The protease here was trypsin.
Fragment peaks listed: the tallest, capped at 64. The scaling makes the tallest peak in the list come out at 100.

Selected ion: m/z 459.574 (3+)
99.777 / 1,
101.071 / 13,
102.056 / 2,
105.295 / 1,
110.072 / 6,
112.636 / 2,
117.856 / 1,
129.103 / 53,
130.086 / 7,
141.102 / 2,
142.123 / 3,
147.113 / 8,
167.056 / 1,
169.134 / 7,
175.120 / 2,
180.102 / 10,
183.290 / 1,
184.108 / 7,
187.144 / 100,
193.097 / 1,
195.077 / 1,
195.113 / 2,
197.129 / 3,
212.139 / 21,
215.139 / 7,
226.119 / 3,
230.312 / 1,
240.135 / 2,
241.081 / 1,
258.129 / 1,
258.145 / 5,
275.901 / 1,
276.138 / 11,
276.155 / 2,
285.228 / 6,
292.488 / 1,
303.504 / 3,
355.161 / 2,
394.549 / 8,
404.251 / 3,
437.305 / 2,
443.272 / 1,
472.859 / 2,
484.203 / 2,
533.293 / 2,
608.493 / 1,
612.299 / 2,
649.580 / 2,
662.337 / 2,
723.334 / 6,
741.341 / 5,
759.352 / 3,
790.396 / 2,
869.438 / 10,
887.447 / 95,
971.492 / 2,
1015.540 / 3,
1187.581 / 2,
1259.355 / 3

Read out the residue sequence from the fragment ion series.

Precursor neutral mass is 1375.700 Da (m/z 459.574, charge state 3+).

y series from the C-terminal end, starting value H2O + H+ (19.018):
y1 147.113: +128.095 = K
y2 276.155: +129.042 = E
y3 404.251: +128.096 = K
y4 533.293: +129.042 = E
y5 662.337: +129.044 = E
y6 790.396: +128.059 = Q
y7 887.447: +97.051 = P
y8 1015.540: +128.093 = K
How far from the last y ion to MH+? 361.17 = an unassigned stretch

Sequence with mass gaps: [gap 361.17]KPQEEKEK.

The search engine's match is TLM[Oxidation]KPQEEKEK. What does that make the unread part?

TLM[Oxidation] accounts for the 361.17 gap (calc. 361.167).
Its calculated mass is 1375.702 Da, and the precursor gives 1375.700.

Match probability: 0.99
Explained peaks:
147.113  y_1
276.155  y_2
404.251  y_3
533.293  y_4
662.337  y_5
790.396  y_6
887.447  y_7
1015.540  y_8
215.139  b_2
129.103  y_1-H2O
130.086  y_1-NH3
258.145  y_2-H2O
869.438  y_7-H2O
197.129  b_2-H2O
187.144  a_2
226.119  internal PQ
276.138  internal M[Oxidation]K
355.161  internal PQE
484.203  internal PQEE
612.299  internal PQEEK
741.341  internal PQEEKE
101.071  immonium Q
102.056  immonium E